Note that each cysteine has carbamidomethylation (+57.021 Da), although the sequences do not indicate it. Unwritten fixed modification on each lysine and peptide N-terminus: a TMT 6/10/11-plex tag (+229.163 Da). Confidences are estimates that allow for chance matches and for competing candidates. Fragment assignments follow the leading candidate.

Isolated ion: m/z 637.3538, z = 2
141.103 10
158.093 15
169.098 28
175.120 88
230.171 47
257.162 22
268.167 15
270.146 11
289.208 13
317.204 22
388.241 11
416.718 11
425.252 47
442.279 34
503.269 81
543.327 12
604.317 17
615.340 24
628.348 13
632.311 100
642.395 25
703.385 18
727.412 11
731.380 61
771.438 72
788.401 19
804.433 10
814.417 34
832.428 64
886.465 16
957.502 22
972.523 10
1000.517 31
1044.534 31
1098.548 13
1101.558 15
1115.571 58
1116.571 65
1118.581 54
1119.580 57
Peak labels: 175.120 is y(1), 442.279 is y(4), 543.327 is y(5), 642.395 is y(6), 771.438 is y(7), 886.465 is y(8), 957.502 is y(9), 317.204 is b(1), 388.241 is b(2), 503.269 is b(3), 632.311 is b(4), 731.380 is b(5), 832.428 is b(6), 1000.517 is b(8), 158.093 is y(1)-NH3, 257.162 is y(2)-NH3, 425.252 is y(4)-NH3, 814.417 is b(6)-H2O, 289.208 is a(1), 604.317 is a(4), 703.385 is a(5), 804.433 is a(6), 972.523 is a(8), 628.348 is prec-H2O 2+, 141.103 is int. PA-CO, 169.098 is int. PA, 268.167 is int. PAV, 270.146 is int. TPA, 230.171 is whole tag
Possible identities:
#1 SADEVTPAVR, 0.99
Bonds covered: 8 of 9; Protein: PEGA domain-containing protein (Dhaf_4294, B8FUM9); Location: 260-269; Observed mass: 1272.693 Da; Residues the ladder does not order: P7-A8

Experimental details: Taxonomy: Desulfitobacterium hafniense DCB-2. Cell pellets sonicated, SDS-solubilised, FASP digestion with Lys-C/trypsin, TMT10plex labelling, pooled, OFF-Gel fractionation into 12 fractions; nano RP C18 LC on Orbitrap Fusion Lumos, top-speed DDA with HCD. Conditions of this sample: strain: DCB-2; material: cells; extract: OFF-Gel peptide fraction; fraction: 01. Protein cleavage by trypsin. MS instrument: Orbitrap Fusion Lumos | fragmentation: HCD.